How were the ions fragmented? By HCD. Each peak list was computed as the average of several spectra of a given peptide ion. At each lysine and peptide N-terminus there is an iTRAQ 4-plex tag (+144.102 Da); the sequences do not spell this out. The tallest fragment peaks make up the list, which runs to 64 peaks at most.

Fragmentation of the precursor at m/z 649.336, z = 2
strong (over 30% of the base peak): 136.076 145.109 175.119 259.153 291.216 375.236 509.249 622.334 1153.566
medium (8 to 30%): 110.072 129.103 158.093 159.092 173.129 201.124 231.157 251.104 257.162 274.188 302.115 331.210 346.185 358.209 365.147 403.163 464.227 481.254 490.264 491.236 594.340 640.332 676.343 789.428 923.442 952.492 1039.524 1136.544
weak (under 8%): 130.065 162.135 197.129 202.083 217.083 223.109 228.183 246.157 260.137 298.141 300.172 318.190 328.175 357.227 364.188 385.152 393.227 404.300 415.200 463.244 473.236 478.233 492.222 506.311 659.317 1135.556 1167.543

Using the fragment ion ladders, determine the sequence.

In neutral form, the 2+ precursor at m/z 649.336 has a mass of 1296.657 Da.

y ladder, read from the C-terminal end, beginning with water plus a proton (19.018):
y1 175.119: +156.101 = R
y2 274.188: +99.069 = V
y3 375.236: +101.048 = T
y4 490.264: +115.028 = D
y5 676.343: +186.079 = W
y6 789.428: +113.085 = L/I
y7 952.492: +163.064 = Y
y8 1039.524: +87.032 = S
End of the y ladder to MH+: 258.14 = N with the terminal +144.10

b ladder, starting at 1.007 for a proton, read from the N-terminus:
b1 259.153: +258.146 = N with the terminal +144.10
b2 346.185: +87.032 = S
b3 509.249: +163.064 = Y
b4 622.334: +113.085 = L/I
b6 923.442: +301.108 = a gap consistent with D + W
Step from the last b ion to MH+ less water: 356.21 = an unresolved gap

For the matched peptide, NSYLWDTVR, the calculated mass is 1296.658 Da. Telling L from I takes more than these masses.

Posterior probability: 99%
Peak identities: 136.076 = immonium Y | 145.109 = tag ion | 158.093 = y1-NH3 | 159.092 = immonium W | 173.129 = int. TV-CO | 175.119 = y1 | 201.124 = int. TV | 217.083 = int. DT | 223.109 = int. SY-CO | 231.157 = a1 | 251.104 = int. SY | 257.162 = y2-NH3 | 259.153 = b1 | 274.188 = y2 | 300.172 = int. LW | 302.115 = int. WD | 318.190 = a2 | 328.175 = b2-H2O | 346.185 = b2 | 357.227 = y3-H2O | 358.209 = y3-NH3 | 364.188 = int. SYL | 375.236 = y3 | 385.152 = int. WDT-H2O | 403.163 = int. WDT | 415.200 = int. LWD | 473.236 = y4-NH3 | 481.254 = a3 | 490.264 = y4 | 491.236 = b3-H2O | 492.222 = b3-NH3 | 509.249 = b3 | 594.340 = a4 | 622.334 = b4 | 640.332 = parent-H2O 2+ | 659.317 = y5-NH3 | 676.343 = y5 | 789.428 = y6 | 923.442 = b6 | 952.492 = y7 | 1039.524 = y8